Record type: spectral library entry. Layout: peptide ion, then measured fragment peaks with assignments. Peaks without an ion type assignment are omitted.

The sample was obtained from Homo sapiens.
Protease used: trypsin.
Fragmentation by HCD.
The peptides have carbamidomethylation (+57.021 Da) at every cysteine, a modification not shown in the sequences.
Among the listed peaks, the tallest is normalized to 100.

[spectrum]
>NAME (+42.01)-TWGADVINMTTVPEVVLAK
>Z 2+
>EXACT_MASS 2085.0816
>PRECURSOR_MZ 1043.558
ion at 1415.822, 24 (y(13) isotope); ion at 1414.813, 22 (y(13)); ion at 1301.722, 36 (y(12)); ion at 1187.680, 19 (y(11)); ion at 1056.640, 35 (y(10)); ion at 1012.457, 16 (b(9)-H2O); ion at 955.598, 16 (y(9)); ion at 881.413, 6 (b(8)-H2O)
ion at 854.543, 15 (y(8)); ion at 767.378, 11 (b(7)-H2O); ion at 755.471, 95 (y(7)); ion at 672.304, 6 (b(6)); ion at 654.294, 54 (b(6)-H2O); ion at 609.363, 8 (int. PEVVLA); ion at 573.230, 10 (b(5)); ion at 555.224, 100 (b(5)-H2O)
ion at 538.325, 15 (int. PEVVL); ion at 529.377, 7 (y(5)); ion at 440.197, 16 (b(4)-H2O); ion at 430.305, 18 (y(4)); ion at 430.177, 8 (int. WGAD); ion at 425.242, 15 (int. VPEV); ion at 369.159, 34 (b(3)-H2O); ion at 343.163, 7 (int. GADV)
ion at 331.235, 17 (y(3)); ion at 326.173, 22 (int. VPE); ion at 312.137, 59 (b(2)-H2O); ion at 244.094, 7 (int. GAD); ion at 227.104, 13 (int. PE); ion at 218.151, 10 (y(2)); ion at 199.109, 2 (int. PE-CO); ion at 159.092, 3 (imm. W)
ion at 147.114, 6 (y(1)); ion at 129.104, 2 (y(1)-H2O)
Assignment confidence: 99%

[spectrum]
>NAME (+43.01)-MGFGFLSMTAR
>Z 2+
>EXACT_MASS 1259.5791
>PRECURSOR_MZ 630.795
ion at 1086.535, 53 (y(10)); ion at 1029.519, 8 (y(9)); ion at 882.446, 100 (y(8)); ion at 825.425, 32 (y(7)); ion at 678.357, 62 (y(6)); ion at 565.274, 59 (y(5)); ion at 478.243, 15 (y(4)); ion at 436.163, 26 (b(4))
ion at 379.141, 14 (b(3)); ion at 351.147, 12 (a(3)); ion at 347.202, 8 (y(3)); ion at 330.176, 4 (y(3)-NH3); ion at 262.117, 11 (int. GFG); ion at 246.155, 5 (y(2)); ion at 232.074, 45 (b(2)); ion at 205.096, 10 (int. GF)
ion at 177.101, 14 (int. GF-CO); ion at 175.118, 18 (y(1)); ion at 175.053, 41 (b(1)); ion at 147.058, 29 (a(1)); ion at 120.081, 91 (imm. F); ion at 104.053, 44 (imm. M)
Assignment confidence: 99%

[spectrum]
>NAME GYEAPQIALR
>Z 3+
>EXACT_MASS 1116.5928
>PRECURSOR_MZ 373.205
ion at 697.435, 7 (y(6)); ion at 600.383, 14 (y(5)); ion at 583.357, 25 (y(5)-NH3); ion at 518.225, 2 (b(5)); ion at 472.324, 62 (y(4)); ion at 455.298, 2 (y(4)-NH3); ion at 421.172, 11 (b(4)); ion at 403.159, 2 (b(4)-H2O)
ion at 364.150, 2 (int. YEA); ion at 359.240, 72 (y(3)); ion at 350.135, 14 (b(3)); ion at 349.221, 9 (y(6)++); ion at 340.708, 12 (y(6)-NH3++); ion at 339.203, 2 (int. PQI); ion at 297.156, 3 (int. APQ); ion at 293.112, 2 (int. YE)
ion at 288.203, 22 (y(2)); ion at 271.176, 11 (y(2)-NH3); ion at 226.119, 31 (int. PQ); ion at 221.092, 30 (b(2)); ion at 201.087, 7 (int. EA); ion at 198.123, 4 (int. PQ-CO); ion at 193.097, 100 (a(2)); ion at 185.128, 8 (int. IA)
ion at 183.077, 3 (int. EA-H2O); ion at 175.119, 50 (y(1)); ion at 173.092, 5 (int. EA-CO); ion at 169.097, 2 (int. AP); ion at 158.092, 10 (y(1)-NH3); ion at 157.134, 10 (int. IA-CO); ion at 157.107, 2 (y(1)-H2O); ion at 136.076, 67 (imm. Y)
ion at 112.087, 2 (imm. R-NH3)
Assignment confidence: 99%

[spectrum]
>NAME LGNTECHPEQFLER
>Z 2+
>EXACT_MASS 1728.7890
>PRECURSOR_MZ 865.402
ion at 1445.647, 4 (y(11)); ion at 1344.599, 11 (y(10)); ion at 1215.556, 20 (y(9)); ion at 1198.525, 3 (y(9)-NH3); ion at 1166.483, 3 (b(10)); ion at 1055.526, 24 (y(8)); ion at 918.467, 100 (y(7)); ion at 901.441, 4 (y(7)-NH3)
ion at 900.452, 2 (y(7)-H2O); ion at 856.396, 6 (prec-H2O++); ion at 821.415, 6 (y(6)); ion at 812.335, 11 (b(7)); ion at 808.858, 6 (y(13)++); ion at 800.350, 3 (y(13)-NH3++); ion at 799.849, 2 (y(13)-H2O++); ion at 795.314, 2 (b(7)-NH3)
ion at 784.339, 14 (a(7)); ion at 780.349, 5 (y(12)++); ion at 771.840, 2 (y(12)-NH3++); ion at 723.328, 5 (y(11)++); ion at 692.372, 10 (y(5)); ion at 672.802, 2 (y(10)++); ion at 663.799, 3 (y(10)-H2O++); ion at 658.248, 3 (b(6)-NH3)
ion at 657.263, 2 (b(6)-H2O); ion at 608.283, 5 (y(9)++); ion at 564.314, 6 (y(4)); ion at 528.266, 5 (y(8)++); ion at 519.263, 4 (y(8)-H2O++); ion at 515.244, 4 (b(5)); ion at 502.231, 2 (int. PEQF); ion at 497.235, 3 (b(5)-H2O)
ion at 417.245, 4 (y(3)); ion at 402.161, 3 (int. GNTE); ion at 386.203, 4 (b(4)); ion at 368.193, 5 (b(4)-H2O); ion at 355.161, 4 (int. PEQ); ion at 304.161, 4 (y(2)); ion at 298.097, 7 (int. CH); ion at 285.156, 7 (b(3))
ion at 273.119, 3 (int. GNT); ion at 270.101, 4 (int. CH-CO); ion at 255.109, 2 (int. GNT-H2O); ion at 216.098, 4 (int. NT); ion at 198.087, 2 (int. NT-H2O); ion at 175.119, 15 (y(1)); ion at 171.113, 3 (b(2)); ion at 110.071, 7 (imm. H)
Assignment confidence: 99%